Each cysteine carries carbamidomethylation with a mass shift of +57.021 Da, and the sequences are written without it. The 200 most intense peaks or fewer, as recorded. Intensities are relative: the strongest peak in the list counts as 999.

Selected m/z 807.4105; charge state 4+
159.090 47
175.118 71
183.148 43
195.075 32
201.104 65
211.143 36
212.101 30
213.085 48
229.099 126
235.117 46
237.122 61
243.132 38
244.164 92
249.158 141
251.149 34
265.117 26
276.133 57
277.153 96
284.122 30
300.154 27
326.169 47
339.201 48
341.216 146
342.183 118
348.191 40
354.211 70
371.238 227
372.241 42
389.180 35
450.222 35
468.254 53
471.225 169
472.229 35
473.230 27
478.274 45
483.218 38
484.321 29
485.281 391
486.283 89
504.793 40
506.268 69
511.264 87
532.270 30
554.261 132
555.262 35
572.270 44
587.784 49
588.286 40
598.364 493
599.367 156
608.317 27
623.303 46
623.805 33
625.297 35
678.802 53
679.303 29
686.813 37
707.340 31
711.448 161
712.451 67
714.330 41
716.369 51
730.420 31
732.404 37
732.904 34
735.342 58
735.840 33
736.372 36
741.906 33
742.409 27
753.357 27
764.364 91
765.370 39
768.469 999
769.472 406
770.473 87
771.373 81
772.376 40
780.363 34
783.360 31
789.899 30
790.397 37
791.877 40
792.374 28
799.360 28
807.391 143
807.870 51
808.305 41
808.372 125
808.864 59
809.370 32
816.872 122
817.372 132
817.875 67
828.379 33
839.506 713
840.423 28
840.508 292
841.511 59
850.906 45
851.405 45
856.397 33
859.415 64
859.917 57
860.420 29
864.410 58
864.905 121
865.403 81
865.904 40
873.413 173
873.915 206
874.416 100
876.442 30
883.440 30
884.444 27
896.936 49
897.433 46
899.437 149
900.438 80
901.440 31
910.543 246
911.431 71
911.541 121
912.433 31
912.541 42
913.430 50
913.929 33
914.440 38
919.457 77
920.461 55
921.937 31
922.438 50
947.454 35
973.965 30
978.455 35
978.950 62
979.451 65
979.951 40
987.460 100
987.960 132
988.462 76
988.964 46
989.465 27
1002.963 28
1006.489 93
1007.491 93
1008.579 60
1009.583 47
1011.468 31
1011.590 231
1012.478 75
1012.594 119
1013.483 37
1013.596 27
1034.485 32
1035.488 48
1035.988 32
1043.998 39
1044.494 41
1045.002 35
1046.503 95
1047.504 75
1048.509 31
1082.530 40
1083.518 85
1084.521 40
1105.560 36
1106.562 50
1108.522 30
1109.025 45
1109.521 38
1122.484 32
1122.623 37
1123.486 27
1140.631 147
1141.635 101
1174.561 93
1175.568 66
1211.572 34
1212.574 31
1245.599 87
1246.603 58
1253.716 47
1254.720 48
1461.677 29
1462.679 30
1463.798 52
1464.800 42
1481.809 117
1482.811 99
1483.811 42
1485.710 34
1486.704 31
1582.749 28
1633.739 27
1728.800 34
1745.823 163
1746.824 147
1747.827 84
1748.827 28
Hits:
* YPHLPYQFQASENGLPMIETAAGLLNPVR (prob. 99%)
Formula: C147H224N38O42S
Theoretical neutral mass: 3225.6281 Da
Mass error: -4.7 ppm
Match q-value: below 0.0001
Precursor neutral mass: 3225.613 Da
Fragment annotation:
175.118	y(1)
371.238	y(3)
485.281	y(4)
598.364	y(5)
711.448	y(6)
768.469	y(7)
839.506	y(8)
910.543	y(9)
1011.590	y(10)
1140.631	y(11)
1253.716	y(12)
1481.809	y(14)
511.264	b(4)
608.317	b(5)
771.373	b(6)
899.437	b(7)
450.222	b(7)^2
1046.503	b(8)
1174.561	b(9)
587.784	b(9)^2
1245.599	b(10)
623.303	b(10)^2
1461.677	b(12)
816.872	b(14)^2
1745.823	b(15)
873.413	b(15)^2
921.937	b(16)^2
987.460	b(17)^2
1043.998	b(18)^2
1108.522	b(19)^2
354.211	y(3)-NH3
468.254	y(4)-NH3
1122.623	y(11)-H2O
1463.798	y(14)-H2O
732.404	y(14)-H2O^2
1728.800	b(15)-NH3
864.410	b(15)-H2O^2
864.905	b(15)-NH3^2
913.430	b(16)-NH3^2
978.455	b(17)-H2O^2
978.950	b(17)-NH3^2
1035.488	b(18)-NH3^2
183.148	int(LP-CO)
201.104	int(PM-CO)
211.143	int(LP)
212.101	int(NP)
229.099	int(PM)
235.117	int(PH)
243.132	int(IE)
251.149	int(HL)
276.133	int(QF)
341.216	int(LLN)
342.183	int(LPM)
389.180	int(PYQ)
471.225	int(PMIE)
572.270	int(PMIET)
735.342	int(PYQFQA)
736.372	int(PHLPYQ)
372.241	y(3) 13C
472.229	int(PMIE) 13C
486.283	y(4) 13C
588.286	b(9)^2 13C
599.367	y(5) 13C
623.805	b(10)^2 13C
712.451	y(6) 13C
732.904	y(14)-H2O^2 13C
769.472	y(7) 13C
770.473	y(7) 13C2
772.376	b(6) 13C
817.372	b(14)^2 13C
817.875	b(14)^2 13C2
840.508	y(8) 13C
841.511	y(8) 13C2
865.403	b(15)-NH3^2 13C
865.904	b(15)-NH3^2 13C2
873.915	b(15)^2 13C
874.416	b(15)^2 13C2
900.438	b(7) 13C
901.440	b(7) 13C2
911.541	y(9) 13C
912.541	y(9) 13C2
913.929	b(16)-NH3^2 13C
922.438	b(16)^2 13C
979.451	b(17)-NH3^2 13C
979.951	b(17)-NH3^2 13C2
987.960	b(17)^2 13C
988.462	b(17)^2 13C2
988.964	b(17)^2 13C3
1012.594	y(10) 13C
1013.596	y(10) 13C2
1035.988	b(18)-NH3^2 13C
1044.494	b(18)^2 13C
1045.002	b(18)^2 13C2
1047.504	b(8) 13C
1048.509	b(8) 13C2
1109.025	b(19)^2 13C
1109.521	b(19)^2 13C2
1141.635	y(11) 13C
1175.568	b(9) 13C
1246.603	b(10) 13C
1254.720	y(12) 13C
1462.679	b(12) 13C
1464.800	y(14)-H2O 13C
1482.811	y(14) 13C
1483.811	y(14) 13C2
1746.824	b(15) 13C
1747.827	b(15) 13C2
1748.827	b(15) 13C3

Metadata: Digestion enzyme: trypsin. Spectra from Orbitrap Fusion Lumos, fragmentation method HCD.